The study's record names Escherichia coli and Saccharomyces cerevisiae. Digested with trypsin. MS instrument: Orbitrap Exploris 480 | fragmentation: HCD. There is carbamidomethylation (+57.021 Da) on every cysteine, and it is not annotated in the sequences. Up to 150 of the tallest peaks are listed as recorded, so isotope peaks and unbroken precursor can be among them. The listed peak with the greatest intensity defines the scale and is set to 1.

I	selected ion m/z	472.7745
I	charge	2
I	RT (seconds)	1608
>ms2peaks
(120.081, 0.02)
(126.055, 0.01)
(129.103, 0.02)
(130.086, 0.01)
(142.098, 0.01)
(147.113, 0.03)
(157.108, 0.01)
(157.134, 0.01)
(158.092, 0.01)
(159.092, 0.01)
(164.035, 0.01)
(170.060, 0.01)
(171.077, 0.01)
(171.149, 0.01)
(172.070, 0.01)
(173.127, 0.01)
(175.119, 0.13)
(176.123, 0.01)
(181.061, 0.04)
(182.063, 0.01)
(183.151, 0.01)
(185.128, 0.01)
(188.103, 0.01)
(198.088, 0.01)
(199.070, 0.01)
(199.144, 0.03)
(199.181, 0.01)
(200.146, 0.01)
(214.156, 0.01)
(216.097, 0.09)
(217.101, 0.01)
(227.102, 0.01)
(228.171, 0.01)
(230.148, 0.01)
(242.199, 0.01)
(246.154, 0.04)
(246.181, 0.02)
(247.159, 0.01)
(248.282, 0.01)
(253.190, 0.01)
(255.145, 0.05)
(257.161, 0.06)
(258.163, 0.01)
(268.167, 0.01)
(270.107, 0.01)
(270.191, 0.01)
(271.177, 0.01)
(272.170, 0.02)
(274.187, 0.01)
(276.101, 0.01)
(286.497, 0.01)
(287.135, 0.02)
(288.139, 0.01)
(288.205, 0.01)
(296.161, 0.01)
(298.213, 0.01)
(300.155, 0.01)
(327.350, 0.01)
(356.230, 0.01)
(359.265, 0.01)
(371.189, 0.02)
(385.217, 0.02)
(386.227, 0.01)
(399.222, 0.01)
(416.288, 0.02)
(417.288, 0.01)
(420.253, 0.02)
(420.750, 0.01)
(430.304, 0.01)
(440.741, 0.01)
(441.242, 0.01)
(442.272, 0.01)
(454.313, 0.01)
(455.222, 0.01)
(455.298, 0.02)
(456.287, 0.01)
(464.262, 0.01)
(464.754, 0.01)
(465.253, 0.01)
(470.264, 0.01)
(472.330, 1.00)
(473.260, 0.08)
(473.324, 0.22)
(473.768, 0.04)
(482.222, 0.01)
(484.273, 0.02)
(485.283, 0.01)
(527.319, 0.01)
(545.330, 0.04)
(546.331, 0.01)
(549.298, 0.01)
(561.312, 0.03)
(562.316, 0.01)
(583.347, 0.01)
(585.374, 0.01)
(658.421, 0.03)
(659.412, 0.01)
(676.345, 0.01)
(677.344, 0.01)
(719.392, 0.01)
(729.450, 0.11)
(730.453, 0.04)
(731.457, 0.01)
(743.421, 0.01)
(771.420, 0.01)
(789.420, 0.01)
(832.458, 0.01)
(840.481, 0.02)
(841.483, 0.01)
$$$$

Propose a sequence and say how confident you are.
1. SQAIEGLVK	confident, 99%

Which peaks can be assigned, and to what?
y1-18 129.103; y1-17 130.086; y1 147.113; a2 188.103; b2-18 198.088; b2-17 199.070; b2 216.097; b2+i 217.101; y2-18 228.171; y2 246.181; b3-17 270.107; b3 287.135; b3+i 288.139; internal IEG 300.155; y3 359.265; internal EGLV 399.222; y4 416.288; y4+i 417.288; y8-18^2 420.253; parent-17^2 464.262; y5-18 527.319; y5 545.330; y5+i 546.331; y7 729.450; y7+i 730.453; y7+2i 731.457; y8-17 840.481; y8-17+i 841.483

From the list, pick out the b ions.
b2 and b3.